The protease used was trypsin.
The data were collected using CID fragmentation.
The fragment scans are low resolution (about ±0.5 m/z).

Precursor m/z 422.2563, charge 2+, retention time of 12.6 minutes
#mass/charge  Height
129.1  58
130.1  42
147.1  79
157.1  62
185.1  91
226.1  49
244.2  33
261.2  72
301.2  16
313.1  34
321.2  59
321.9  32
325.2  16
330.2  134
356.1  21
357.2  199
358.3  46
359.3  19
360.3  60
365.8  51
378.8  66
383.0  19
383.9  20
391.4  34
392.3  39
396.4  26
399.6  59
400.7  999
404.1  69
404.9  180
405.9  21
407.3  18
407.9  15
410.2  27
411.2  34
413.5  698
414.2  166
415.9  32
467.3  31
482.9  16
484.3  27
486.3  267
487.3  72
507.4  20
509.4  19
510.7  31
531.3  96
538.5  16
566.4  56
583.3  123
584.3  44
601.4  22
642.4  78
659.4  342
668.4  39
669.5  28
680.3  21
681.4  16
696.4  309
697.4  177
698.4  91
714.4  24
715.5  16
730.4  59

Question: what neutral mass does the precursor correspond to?
Subtract 1.00728 from the m/z and multiply the result by 2: 842.498 Da.

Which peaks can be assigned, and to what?
129.1: y1-H2O | 147.1: y1 | 157.1: a2 | 185.1: b2 | 244.2: y2-NH3 | 261.2: y2 | 313.1: b3 | 330.2: y5^2 | 360.3: y3 | 413.5: precursor-H2O^2 | 414.2: precursor-NH3^2 | 467.3: b4-NH3 | 484.3: b4 | 531.3: y4 | 566.4: b5-NH3 | 583.3: b5 | 584.3: b5 isotope | 642.4: y5-NH3 | 659.4: y5 | 680.3: b6-NH3 | 697.4: b6 | 698.4: b6 isotope | 730.4: y6

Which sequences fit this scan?
- LAQK[Carbamyl]VNK | 0.90

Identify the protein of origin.
Arginase (rocF, P39138), residues 76 to 82.

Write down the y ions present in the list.
y1, y2, y3, y4, y5 and y6.